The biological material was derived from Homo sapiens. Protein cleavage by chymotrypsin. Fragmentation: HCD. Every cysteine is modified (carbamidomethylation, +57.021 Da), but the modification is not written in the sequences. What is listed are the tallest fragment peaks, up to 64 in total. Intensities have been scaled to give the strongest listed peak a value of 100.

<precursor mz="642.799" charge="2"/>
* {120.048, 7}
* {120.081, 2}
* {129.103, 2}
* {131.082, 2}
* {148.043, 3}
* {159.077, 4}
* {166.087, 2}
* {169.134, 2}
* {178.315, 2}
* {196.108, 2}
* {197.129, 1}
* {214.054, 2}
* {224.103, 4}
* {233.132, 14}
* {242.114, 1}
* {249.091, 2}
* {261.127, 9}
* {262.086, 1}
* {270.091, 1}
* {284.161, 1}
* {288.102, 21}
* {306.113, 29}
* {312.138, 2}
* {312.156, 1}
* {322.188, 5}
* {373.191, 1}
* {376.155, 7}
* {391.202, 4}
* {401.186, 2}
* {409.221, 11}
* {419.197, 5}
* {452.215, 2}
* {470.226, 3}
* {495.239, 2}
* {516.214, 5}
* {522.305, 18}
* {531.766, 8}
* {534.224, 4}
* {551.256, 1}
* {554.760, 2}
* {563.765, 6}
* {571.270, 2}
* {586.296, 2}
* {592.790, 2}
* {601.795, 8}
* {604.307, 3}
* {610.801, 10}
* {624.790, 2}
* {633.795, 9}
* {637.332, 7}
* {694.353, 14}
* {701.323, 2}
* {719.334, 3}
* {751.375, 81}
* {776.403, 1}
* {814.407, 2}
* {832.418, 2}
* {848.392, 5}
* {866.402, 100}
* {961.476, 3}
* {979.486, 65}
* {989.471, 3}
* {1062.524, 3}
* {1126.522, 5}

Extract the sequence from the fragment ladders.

The neutral mass of the precursor (m/z 642.799, 2+) is 1283.583 Da.

Reading from the C-terminal end, the y series starts at water plus a proton (19.018):
y1 166.087: +147.069 = F
y2 322.188: +156.101 = R
y3 409.221: +87.033 = S
y4 522.305: +113.084 = L/I
y5 637.332: +115.027 = D
y6 694.353: +57.021 = G
y7 751.375: +57.022 = G
y8 866.402: +115.027 = D
y9 979.486: +113.084 = L/I
y10 1126.522: +147.036 = M(+15.99)
MH+ exceeds the last y ion by 158.07, corresponding to maybe A + S, or G + T; order not shown

The b ladder begins at 1.007 (a proton) and is read from the N-terminus:
b2 159.077: +158.070 = maybe A + S, or G + T; order not shown
b3 306.113: +147.036 = M(+15.99)
b4 419.197: +113.084 = L/I
b5 534.224: +115.027 = D

What the steps support is <158.070>M[Oxidation]LDGGDLSRF; they leave the rest open. Any L could be I.

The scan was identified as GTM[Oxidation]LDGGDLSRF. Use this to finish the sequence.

158.070 Da is GT, whose residues add up to 158.069.
The whole peptide comes to 1283.582 Da, against 1283.583 measured.

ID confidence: 99%
Peak labels:
F immonium: 120.081
a2: 131.082
b2: 159.077
y1: 166.087
M[Oxidation]L-CO internal: 233.132
b3-CH4SO: 242.114
TM[Oxidation] internal: 249.091
M[Oxidation]L internal: 261.127
b3-H2O: 288.102
b3: 306.113
y2: 322.188
M[Oxidation]LD internal: 376.155
a4: 391.202
b4-H2O: 401.186
y3: 409.221
b4: 419.197
b5-CH4SO: 470.226
b5-H2O: 516.214
y4: 522.305
y10-CH4SO++: 531.766
b5: 534.224
b11-H2O++: 551.256
y10-H2O++: 554.760
y10++: 563.765
precursor-CH4SO++: 610.801
precursor-H2O++: 633.795
y5: 637.332
y6: 694.353
y7: 751.375
y8-H2O: 848.392
y8: 866.402
y9-H2O: 961.476
y9: 979.486
y10-CH4SO: 1062.524
y10: 1126.522